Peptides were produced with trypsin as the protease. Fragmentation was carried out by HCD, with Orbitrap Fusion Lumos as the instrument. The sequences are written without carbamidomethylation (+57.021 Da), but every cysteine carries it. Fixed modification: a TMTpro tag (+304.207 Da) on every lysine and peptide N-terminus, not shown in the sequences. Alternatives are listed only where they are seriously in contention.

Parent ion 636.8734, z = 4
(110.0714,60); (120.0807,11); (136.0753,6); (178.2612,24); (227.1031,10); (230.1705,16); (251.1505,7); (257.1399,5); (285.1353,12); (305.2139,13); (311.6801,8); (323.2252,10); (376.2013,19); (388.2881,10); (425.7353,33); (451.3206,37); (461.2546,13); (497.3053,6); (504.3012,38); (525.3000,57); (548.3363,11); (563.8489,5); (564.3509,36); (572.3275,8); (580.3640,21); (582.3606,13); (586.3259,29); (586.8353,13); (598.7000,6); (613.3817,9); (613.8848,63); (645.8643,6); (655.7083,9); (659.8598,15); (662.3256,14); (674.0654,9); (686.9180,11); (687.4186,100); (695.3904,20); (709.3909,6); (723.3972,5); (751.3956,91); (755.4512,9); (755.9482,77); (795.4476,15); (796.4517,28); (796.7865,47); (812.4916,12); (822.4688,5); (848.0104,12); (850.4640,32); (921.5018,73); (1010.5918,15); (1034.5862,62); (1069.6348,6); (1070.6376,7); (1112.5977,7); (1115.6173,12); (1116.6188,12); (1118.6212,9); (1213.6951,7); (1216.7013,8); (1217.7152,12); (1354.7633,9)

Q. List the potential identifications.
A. GYPEVALHFVKDEK
Probability correct: 99%

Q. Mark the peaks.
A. 687.4186 -> y6++; 751.3956 -> b4; 755.9482 -> y7++; 921.5018 -> b6; 613.8848 -> y5++; 1034.5862 -> b7; 110.0714 -> Imm-H; 525.3000 -> b2; 504.3012 -> y7+++; 451.3206 -> y1; 564.3509 -> y4++; 850.4640 -> b5; 586.3259 -> b8++; 580.3640 -> y2; 695.3904 -> y3; 659.8598 -> b9++; 1010.5918 -> y12++; 305.2139 -> intact tag; 848.0104 -> y9++; 285.1353 -> int(HF); 812.4916 -> y8++; 120.0807 -> Imm-F; 548.3363 -> int(KD); 227.1031 -> int(PE); 674.0654 -> y12+++; 655.7083 -> b12+++; 251.1505 -> int(LH); 598.7000 -> y10+++; 136.0753 -> Imm-Y; 497.3053 -> a2; 709.3909 -> b10++; 257.1399 -> int(HF-CO); 822.4688 -> a5; 723.3972 -> a4

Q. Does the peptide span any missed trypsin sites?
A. Total missed: 1 (after K11).

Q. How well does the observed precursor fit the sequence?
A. theoretical_mz=636.8715; error=+3.0 ppm.

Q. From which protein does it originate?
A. Coatomer subunit alpha (Copa, Q8CIE6), residues 633 to 646.